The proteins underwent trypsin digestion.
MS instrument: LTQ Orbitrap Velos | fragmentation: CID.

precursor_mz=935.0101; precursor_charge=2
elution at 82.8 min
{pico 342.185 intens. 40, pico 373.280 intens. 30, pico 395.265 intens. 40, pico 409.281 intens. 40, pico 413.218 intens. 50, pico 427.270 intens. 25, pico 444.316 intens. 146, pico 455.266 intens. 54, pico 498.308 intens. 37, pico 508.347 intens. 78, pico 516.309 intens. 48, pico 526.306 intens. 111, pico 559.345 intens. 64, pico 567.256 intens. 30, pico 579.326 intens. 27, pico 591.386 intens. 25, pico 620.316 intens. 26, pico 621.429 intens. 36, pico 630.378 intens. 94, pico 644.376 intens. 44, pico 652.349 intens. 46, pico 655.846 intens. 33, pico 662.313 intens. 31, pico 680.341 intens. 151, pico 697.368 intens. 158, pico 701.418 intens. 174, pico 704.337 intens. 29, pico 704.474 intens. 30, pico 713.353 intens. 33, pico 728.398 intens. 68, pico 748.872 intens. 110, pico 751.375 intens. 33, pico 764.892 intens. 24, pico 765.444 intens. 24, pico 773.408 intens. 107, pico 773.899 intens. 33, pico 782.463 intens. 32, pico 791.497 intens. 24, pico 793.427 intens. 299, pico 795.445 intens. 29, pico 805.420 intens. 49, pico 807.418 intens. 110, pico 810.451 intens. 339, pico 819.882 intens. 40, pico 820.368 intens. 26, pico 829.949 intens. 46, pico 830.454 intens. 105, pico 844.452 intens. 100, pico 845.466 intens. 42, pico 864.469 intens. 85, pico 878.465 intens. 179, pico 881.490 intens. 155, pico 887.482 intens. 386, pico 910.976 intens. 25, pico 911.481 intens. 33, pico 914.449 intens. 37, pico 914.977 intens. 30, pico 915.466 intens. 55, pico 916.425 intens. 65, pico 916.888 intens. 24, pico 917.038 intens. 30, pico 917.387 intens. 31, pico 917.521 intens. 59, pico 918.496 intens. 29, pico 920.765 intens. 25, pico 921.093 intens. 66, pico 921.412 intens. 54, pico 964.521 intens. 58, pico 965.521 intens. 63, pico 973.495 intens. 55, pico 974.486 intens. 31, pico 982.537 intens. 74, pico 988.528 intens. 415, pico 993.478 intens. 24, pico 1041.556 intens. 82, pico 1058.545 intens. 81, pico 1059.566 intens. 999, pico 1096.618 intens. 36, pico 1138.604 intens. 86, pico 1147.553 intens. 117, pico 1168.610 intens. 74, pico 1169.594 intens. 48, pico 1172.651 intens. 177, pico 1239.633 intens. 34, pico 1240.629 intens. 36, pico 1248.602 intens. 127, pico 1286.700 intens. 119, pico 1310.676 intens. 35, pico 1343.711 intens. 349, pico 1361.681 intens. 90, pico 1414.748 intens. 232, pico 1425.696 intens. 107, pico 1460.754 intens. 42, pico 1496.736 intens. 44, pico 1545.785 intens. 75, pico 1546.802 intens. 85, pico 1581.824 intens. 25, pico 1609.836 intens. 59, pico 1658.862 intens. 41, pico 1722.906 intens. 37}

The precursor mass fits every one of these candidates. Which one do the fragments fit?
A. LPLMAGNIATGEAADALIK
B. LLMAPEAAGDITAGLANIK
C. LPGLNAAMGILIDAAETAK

Option A, LPLMAGNIATGEAADALIK. Number of matched b and y ions: 31 for A, 5 for B and 5 for C.

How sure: almost certain
Ion assignments:
373.280 → y3
444.316 → y4
559.345 → y5
630.378 → y6
701.418 → y7
830.454 → y8
887.482 → y9
988.528 → y10
1059.566 → y11
1172.651 → y12
1286.700 → y13
1343.711 → y14
1414.748 → y15
1545.785 → y16
773.408 → y16²⁺
1658.862 → y17
829.949 → y17²⁺
878.465 → y18²⁺
455.266 → b4
526.306 → b5
697.368 → b7
810.451 → b8
881.490 → b9
982.537 → b10
1168.610 → b12
1239.633 → b13
1310.676 → b14
1425.696 → b15
1496.736 → b16
1609.836 → b17
1722.906 → b18
1041.556 → y11-H2O
764.892 → y16-NH3²⁺
680.341 → b7-NH3
793.427 → b8-NH3
864.469 → b9-NH3
964.521 → b10-H2O
965.521 → b10-NH3
427.270 → a4
498.308 → a5
1581.824 → a17
342.185 → int(PLM)
413.218 → int(PLMA)
1240.629 → b13 iso1